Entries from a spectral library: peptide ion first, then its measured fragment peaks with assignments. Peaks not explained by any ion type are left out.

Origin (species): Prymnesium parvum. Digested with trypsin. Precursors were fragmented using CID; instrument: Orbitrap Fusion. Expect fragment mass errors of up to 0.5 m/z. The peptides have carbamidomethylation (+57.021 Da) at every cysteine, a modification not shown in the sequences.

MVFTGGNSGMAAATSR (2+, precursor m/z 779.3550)
434.46;190 "y4",576.22;238 "y6",664.31;679 "y14^2+",689.28;187 "b7-18 or y7-18",764.41;243 "y8",
770.44;1000 "parent-18^2+",965.42;204 "y10",1022.58;260 "y11",1180.54;347 "y13"
Confidence: 0.99

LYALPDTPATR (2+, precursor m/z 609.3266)
249.14;58 "a2",277.12;115 "b2",348.23;444 "b3",379.23;22 "y7^2+",433.34;248 "a4",
443.33;29 "b4-18",444.26;139 "y4",461.26;462 "b4",462.22;183 "b4 13C",545.40;24 "y5",
600.33;38 "parent-18^2+",757.43;1000 "y7",758.39;261 "y7 13C",870.50;65 "y8",871.42;17 "b8",
941.54;146 "y9",942.50;55 "b9"
Confidence: 0.99

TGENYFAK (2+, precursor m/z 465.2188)
147.19;126 "y1",159.13;241 "b2",218.15;157 "y2",288.23;714 "b3",365.24;239 "y3",
456.19;1000 "parent-18^2+",528.30;172 "y4",642.33;625 "y5",771.48;736 "y6",828.44;306 "y7"
Confidence: 0.99

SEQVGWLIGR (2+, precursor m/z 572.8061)
217.15;89 "b2",232.13;364 "y2",345.21;685 "y3 or b3",444.17;472 "b4",458.32;521 "y4",
464.78;301 "y8^2+",501.31;245 "b5",563.73;658 "parent-18^2+",644.32;243 "y5",670.36;365 "b6-17",
687.37;278 "b6",701.45;1000 "y6",800.51;566 "y7",913.56;359 "b8",928.57;226 "y8"
Confidence: 0.99